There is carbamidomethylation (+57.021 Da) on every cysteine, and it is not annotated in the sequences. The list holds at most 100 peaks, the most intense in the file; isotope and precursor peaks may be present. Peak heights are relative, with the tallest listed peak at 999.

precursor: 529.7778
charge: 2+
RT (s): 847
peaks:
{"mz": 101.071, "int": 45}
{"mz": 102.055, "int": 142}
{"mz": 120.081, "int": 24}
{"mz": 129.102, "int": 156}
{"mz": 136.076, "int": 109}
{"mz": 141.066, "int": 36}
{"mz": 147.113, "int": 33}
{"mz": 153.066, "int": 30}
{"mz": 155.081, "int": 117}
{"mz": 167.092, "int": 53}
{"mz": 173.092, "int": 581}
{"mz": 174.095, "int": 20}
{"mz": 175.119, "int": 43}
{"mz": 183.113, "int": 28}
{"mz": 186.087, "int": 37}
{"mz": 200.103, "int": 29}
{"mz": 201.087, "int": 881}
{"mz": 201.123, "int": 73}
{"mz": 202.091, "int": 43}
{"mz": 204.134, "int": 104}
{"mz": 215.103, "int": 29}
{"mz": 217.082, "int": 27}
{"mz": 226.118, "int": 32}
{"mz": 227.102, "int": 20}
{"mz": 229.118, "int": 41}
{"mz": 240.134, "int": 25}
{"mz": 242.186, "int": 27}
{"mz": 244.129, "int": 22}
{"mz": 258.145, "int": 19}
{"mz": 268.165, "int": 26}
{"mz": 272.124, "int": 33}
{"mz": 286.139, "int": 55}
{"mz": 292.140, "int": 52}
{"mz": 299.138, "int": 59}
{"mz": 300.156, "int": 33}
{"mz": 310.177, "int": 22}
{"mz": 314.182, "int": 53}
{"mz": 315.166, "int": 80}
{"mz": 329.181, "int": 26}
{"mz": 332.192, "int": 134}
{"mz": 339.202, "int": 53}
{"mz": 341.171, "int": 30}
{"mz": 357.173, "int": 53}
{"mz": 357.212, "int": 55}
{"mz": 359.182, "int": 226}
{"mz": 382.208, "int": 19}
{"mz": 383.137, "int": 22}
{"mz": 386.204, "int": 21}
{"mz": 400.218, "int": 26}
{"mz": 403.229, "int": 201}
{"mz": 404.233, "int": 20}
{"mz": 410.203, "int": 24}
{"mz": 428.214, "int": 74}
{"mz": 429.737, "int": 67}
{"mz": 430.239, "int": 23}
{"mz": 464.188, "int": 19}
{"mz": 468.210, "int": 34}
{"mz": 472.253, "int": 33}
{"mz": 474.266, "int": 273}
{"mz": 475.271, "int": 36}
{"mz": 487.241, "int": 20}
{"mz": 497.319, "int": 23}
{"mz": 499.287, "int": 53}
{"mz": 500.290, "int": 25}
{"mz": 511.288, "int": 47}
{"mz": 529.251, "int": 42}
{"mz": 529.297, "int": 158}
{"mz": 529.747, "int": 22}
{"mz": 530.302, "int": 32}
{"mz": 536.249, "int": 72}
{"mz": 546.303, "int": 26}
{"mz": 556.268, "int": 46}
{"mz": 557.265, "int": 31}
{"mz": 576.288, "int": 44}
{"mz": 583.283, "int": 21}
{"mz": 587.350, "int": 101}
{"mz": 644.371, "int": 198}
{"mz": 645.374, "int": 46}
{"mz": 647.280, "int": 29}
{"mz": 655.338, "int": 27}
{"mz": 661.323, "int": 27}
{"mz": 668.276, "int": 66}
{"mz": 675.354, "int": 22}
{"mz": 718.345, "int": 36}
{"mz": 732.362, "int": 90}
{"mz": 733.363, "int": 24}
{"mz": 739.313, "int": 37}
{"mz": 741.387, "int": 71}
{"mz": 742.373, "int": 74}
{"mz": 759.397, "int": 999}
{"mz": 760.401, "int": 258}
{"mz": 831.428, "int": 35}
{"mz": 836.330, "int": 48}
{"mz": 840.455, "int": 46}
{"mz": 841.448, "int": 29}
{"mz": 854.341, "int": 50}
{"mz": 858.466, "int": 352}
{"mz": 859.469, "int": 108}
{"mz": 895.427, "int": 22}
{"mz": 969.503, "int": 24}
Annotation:
y1: 147.113
y2: 204.134
y3: 332.192
y4: 403.229
y5: 474.266
y6: 587.350
y7: 644.371
y8: 759.397
y9: 858.466
y9^2: 429.737
b2: 201.087
b3: 300.156
y1-18: 129.102
y3-18: 314.182
y3-17: 315.166
y4-17: 386.204
y8-17: 742.373
y9-17: 841.448
y10-18: 969.503
a2: 173.092
internal QG: 186.087
internal AQ: 200.103
internal EV-28: 201.123
internal VN[Deamidated]: 215.103
internal EV: 229.118
internal VN[Deamidated]G: 272.124
internal N[Deamidated]GL: 286.139
Q immonium: 101.071
E immonium: 102.055
a2 iso1: 174.095
b2 iso1: 202.091
y4 iso1: 404.233
y9^2 iso1: 430.239
y5 iso1: 475.271
y7 iso1: 645.374
y8 iso1: 760.401
y9 iso1: 859.469
Plausible peptides:
- AEVN[Deamidated]GLAAQGK (99%)
Modifications: deamidation on N4
Calculated mass: 1057.5404 Da
Matched intensity: 66%
Cleavages seen: 9 of 10
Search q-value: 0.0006
Taxon: Homo sapiens
Order not shown by the fragments: A1-E2

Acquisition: Sample organism: Homo sapiens. Conditions of this sample: material: right atrium biopsy; clinical group: mitral valve regurgitation; fraction: 7. The protease here was trypsin. For these measurements the instrument was Q Exactive and fragmentation was done by HCD.